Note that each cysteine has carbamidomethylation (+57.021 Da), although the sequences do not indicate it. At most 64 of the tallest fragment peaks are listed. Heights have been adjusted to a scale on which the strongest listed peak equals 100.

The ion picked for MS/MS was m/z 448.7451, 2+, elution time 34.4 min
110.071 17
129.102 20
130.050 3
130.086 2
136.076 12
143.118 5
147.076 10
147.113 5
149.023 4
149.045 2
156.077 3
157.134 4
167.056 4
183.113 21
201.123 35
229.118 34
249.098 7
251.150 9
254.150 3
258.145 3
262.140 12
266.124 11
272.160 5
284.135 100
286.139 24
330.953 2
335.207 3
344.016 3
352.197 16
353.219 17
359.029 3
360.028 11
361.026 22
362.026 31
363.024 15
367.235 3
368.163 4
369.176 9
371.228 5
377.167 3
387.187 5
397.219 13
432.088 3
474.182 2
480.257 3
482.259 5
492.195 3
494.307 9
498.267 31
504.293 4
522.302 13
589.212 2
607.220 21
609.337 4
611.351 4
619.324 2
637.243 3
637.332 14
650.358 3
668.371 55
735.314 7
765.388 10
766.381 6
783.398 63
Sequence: IDGITIHQ (prob. 0.99)
Mods: none
Error: -0.8 ppm
Bonds covered: 7 of 7
Protein: Maleylacetoacetate isomerase (GSTZ1, O43708)
Species: Homo sapiens
Observed mass: 895.476 Da
Matched peaks: 110.071 = H immonium, 130.050 = y1-NH3, 147.076 = y1, 201.123 = a2, 229.118 = b2, 251.150 = IH internal, 254.150 = GIT-H2O internal, 258.145 = a3, 266.124 = y2-H2O, 272.160 = GIT internal, 284.135 = y2, 286.139 = b3, 352.197 = TIH internal, 387.187 = DGIT internal, 397.219 = y3, 480.257 = y4-H2O, 482.259 = b5-H2O, 498.267 = y4, 611.351 = y5, 650.358 = y6-H2O, 668.371 = y6, 765.388 = y7-H2O, 783.398 = y7

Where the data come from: This sample is of Homo sapiens origin. Precursor fragmentation: HCD.